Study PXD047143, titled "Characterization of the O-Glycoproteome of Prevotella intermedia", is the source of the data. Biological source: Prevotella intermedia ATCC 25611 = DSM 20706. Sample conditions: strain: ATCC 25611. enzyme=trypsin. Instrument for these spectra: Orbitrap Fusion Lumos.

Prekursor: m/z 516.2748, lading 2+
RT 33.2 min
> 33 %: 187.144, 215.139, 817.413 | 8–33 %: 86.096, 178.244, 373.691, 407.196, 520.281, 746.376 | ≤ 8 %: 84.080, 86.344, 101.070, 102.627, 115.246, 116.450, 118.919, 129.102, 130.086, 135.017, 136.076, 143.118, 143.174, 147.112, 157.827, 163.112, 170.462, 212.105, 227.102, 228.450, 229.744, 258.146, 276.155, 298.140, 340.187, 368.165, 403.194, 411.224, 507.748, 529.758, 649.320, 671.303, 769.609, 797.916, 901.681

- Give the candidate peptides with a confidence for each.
  1. TIAPELMEK - 99%

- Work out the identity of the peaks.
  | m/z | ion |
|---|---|
| 147.112 | y1 |
| 276.155 | y2 |
| 407.196 | y3 |
| 520.281 | y4 |
| 649.320 | y5 |
| 746.376 | y6 |
| 373.691 | y6++ |
| 817.413 | y7 |
| 215.139 | b2 |
| 129.102 | y1-H2O |
| 130.086 | y1-NH3 |
| 258.146 | y2-H2O |
| 187.144 | a2 |
| 227.102 | int. PE |
| 298.140 | int. APE |
| 340.187 | int. PEL |
| 411.224 | int. IAPE |
| 84.080 | Imm-K-NH3 |
| 86.096 | Imm-L/I |